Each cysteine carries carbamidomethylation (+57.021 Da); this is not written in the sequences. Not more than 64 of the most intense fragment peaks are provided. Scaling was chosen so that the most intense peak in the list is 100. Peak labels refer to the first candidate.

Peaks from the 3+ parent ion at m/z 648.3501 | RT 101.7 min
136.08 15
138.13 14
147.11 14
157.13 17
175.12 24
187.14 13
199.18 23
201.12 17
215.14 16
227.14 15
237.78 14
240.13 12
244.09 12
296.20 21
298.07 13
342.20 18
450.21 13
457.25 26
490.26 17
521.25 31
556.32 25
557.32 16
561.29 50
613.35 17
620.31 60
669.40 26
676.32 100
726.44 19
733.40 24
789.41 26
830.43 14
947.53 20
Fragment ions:
175.12  y1 +R
490.26  y4 +SEV
561.29  y5 +A
676.32  y6 +D
789.41  y7 +L
342.20  b3 +LLD
726.44  b7
199.18  a2
Peptide: LLDLTAVIEDALDASEVR
Chance of being right: 0.90
PTMs: none
Elemental formula: C84H143N21O31
Theoretical neutral mass: 1942.0259 Da
Precursor mass error: +1.3 ppm
Backbone bonds with an ion: 7 of 17
Precursor neutral mass: 1942.028 Da
Stretches of unproven order: L1-D3, L4-V7, I8-A11, S15-V17

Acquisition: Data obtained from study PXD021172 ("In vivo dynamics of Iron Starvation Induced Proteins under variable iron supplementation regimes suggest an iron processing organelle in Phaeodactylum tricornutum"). This one is from Phaeodactylum tricornutum. Digested with trypsin. The mass spectrometer used for acquisition was Q Exactive Plus.